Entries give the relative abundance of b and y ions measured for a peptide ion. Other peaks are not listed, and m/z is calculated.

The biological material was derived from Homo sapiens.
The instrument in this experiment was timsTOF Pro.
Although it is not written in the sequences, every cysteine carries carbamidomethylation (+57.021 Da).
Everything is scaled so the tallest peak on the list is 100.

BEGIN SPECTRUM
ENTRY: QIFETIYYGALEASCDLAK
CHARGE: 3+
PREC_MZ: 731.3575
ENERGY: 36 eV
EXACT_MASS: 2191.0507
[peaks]
(242.15,21.8) "b2"
(331.23,28.2) "y3"
(382.68,35.0) "y7 2+"
(389.22,23.6) "b3"
(446.26,20.5) "y4"
(447.21,39.1) "y8 2+"
(503.75,52.3) "y9 2+"
(518.26,22.3) "b4"
(567.78,12.7) "y11 2+"
(606.29,33.6) "y5"
(619.31,45.9) "b5"
(649.31,30.0) "y12 2+"
(693.32,40.0) "y6"
(730.84,22.3) "y13 2+"
(732.39,26.8) "b6"
(764.36,100.0) "y7"
(787.38,9.5) "y14 2+"
(893.40,78.2) "y8"
(895.46,20.9) "b7"
(1006.49,33.6) "y9"
(1058.52,11.4) "b8"
(1077.52,5.0) "y10"
(1115.54,32.3) "b9"
(1134.55,14.6) "y11"
(1186.58,25.9) "b10"
END SPECTRUM

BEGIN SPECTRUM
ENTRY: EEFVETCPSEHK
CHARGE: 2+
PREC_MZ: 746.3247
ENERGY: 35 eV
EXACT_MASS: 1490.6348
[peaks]
(259.09,62.6) "b2"
(284.17,39.3) "y2"
(406.16,27.3) "b3"
(413.21,40.0) "y3"
(500.25,52.0) "y4"
(505.23,6.7) "b4"
(597.30,98.7) "y5"
(634.27,33.3) "b5"
(735.32,30.0) "b6"
(757.33,42.0) "y6"
(858.38,42.0) "y7"
(987.42,100.0) "y8"
(1086.49,54.7) "y9"
END SPECTRUM

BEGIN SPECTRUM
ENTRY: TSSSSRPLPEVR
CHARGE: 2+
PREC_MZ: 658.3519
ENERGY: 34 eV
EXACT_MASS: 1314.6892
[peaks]
(274.19,89.7) "y2"
(500.28,27.9) "y4"
(606.28,32.7) "b6"
(703.34,7.3) "b7"
(710.42,100.0) "y6"
(816.42,12.7) "b8"
(1042.52,35.2) "b10"
(1141.58,17.0) "b11"
END SPECTRUM

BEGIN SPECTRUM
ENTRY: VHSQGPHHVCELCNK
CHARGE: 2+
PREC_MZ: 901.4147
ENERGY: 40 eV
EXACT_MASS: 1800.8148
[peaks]
(237.13,50.0) "b2"
(261.16,43.8) "y2"
(324.17,70.2) "b3"
(421.19,50.9) "y3"
(452.23,100.0) "b4"
(509.25,57.9) "b5"
(534.27,57.0) "y4"
(606.30,40.4) "b6"
(663.31,59.7) "y5"
(743.36,71.9) "b7"
(823.34,36.0) "y6"
(880.42,47.4) "b8"
(922.41,18.4) "y7"
(979.49,42.1) "b9"
(1059.47,36.8) "y8"
(1139.52,46.5) "b10"
(1268.56,19.3) "b11"
(1293.58,35.1) "y10"
(1350.60,24.6) "y11"
(1478.66,19.3) "y12"
(1565.69,21.9) "y13"
END SPECTRUM

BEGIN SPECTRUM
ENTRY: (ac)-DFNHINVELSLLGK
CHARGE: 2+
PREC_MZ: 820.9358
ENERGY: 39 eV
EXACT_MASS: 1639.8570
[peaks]
(204.13,50.7) "y2"
(305.11,97.9) "b2"
(317.22,60.9) "y3"
(419.16,64.4) "b3"
(430.30,58.9) "y4"
(517.33,44.5) "y5"
(556.22,95.9) "b4"
(630.42,100.0) "y6"
(669.30,85.6) "b5"
(759.46,17.8) "y7"
(783.34,45.2) "b6"
(858.53,41.1) "y8"
(882.41,6.8) "b7"
(972.57,34.3) "y9"
(1011.45,32.2) "b8"
(1085.66,23.3) "y10"
(1124.54,24.0) "b9"
(1211.57,21.9) "b10"
(1324.65,6.8) "b11"
END SPECTRUM

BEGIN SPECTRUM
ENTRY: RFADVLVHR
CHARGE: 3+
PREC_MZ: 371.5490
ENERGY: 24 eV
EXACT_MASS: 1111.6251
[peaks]
(304.18,20.2) "b2"
(312.18,50.2) "y2"
(375.21,16.6) "b3"
(401.23,20.2) "b7 2+"
(411.25,29.6) "y3"
(490.24,100.0) "b4"
(524.33,20.2) "y4"
(589.31,21.5) "b5"
(623.40,9.7) "y5"
(702.39,30.8) "b6"
(956.53,15.0) "y8"
END SPECTRUM

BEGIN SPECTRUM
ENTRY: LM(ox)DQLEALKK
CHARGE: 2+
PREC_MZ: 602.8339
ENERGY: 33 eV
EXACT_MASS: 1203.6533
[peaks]
(261.13,43.5) "b2"
(275.21,42.8) "y2"
(376.15,74.7) "b3"
(388.29,22.1) "y3"
(459.33,70.1) "y4"
(504.21,48.7) "b4"
(588.37,98.0) "y5"
(617.30,19.5) "b5"
(701.46,41.6) "y6"
(817.38,14.3) "b7"
(829.51,40.3) "y7"
(930.46,22.1) "b8"
(944.54,100.0) "y8"
(1091.58,40.9) "y9"
END SPECTRUM

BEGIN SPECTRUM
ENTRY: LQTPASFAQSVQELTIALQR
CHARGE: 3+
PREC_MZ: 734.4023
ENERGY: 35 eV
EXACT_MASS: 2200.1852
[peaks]
(416.26,89.6) "y3"
(600.38,14.9) "y5"
(701.43,100.0) "y6"
(814.51,58.2) "y7"
(930.00,77.6) "y17 2+"
(1071.62,38.8) "y9"
END SPECTRUM

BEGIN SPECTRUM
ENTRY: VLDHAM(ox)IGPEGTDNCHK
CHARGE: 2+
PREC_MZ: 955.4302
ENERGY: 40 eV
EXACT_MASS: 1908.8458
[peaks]
(284.17,22.9) "y2"
(444.20,81.0) "y3"
(465.25,38.1) "b4"
(536.28,60.0) "b5"
(558.25,100.0) "y4"
(673.27,12.4) "y5"
(683.32,11.4) "b6"
(796.40,36.2) "b7"
(831.34,38.1) "y7"
(853.42,67.6) "b8"
(1057.44,29.5) "y9"
(1114.46,95.2) "y10"
(1237.59,12.4) "b12"
(1445.61,81.0) "y13"
END SPECTRUM

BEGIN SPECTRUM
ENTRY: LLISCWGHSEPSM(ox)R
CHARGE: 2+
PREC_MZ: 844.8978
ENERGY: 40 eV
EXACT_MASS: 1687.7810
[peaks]
(227.18,38.0) "b2"
(322.15,25.7) "y2"
(340.26,31.3) "b3"
(409.19,33.0) "y3"
(427.29,58.6) "b4"
(506.24,100.0) "y4"
(587.32,26.8) "b5"
(635.28,12.3) "y5"
(722.31,63.1) "y6"
(773.40,12.9) "b6"
(830.42,16.2) "b7"
(859.37,12.3) "y7"
(916.39,57.0) "y8"
(967.48,32.4) "b8"
(1054.51,20.1) "b9"
(1102.47,35.7) "y9"
(1183.56,25.1) "b10"
(1262.50,11.7) "y10"
(1280.61,25.1) "b11"
(1349.54,23.5) "y11"
(1462.62,17.9) "y12"
(1575.70,6.1) "y13"
END SPECTRUM

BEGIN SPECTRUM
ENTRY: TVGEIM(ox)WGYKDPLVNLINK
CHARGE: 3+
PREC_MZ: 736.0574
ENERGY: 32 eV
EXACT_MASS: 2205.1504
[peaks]
(201.12,49.1) "b2"
(258.14,7.8) "b3"
(261.16,44.3) "y2"
(374.24,29.9) "y3"
(387.19,39.5) "b4"
(455.79,53.9) "y8 2+"
(487.32,51.5) "y4"
(513.30,54.5) "y9 2+"
(577.35,75.4) "y10 2+"
(601.37,29.3) "y5"
(647.31,27.5) "b6"
(648.80,54.5) "b11 2+"
(658.88,52.1) "y11 2+"
(687.39,38.9) "y12 2+"
(700.44,39.5) "y6"
(780.43,16.8) "y13 2+"
(813.52,13.2) "y7"
(833.39,38.9) "b7"
(853.95,38.3) "y14 2+"
(910.49,14.4) "y15 2+"
(910.57,24.0) "y8"
(973.51,49.7) "b17 2+"
(975.01,40.7) "y16 2+"
(1003.52,100.0) "y17 2+"
(1025.60,55.1) "y9"
(1296.59,16.2) "b11"
END SPECTRUM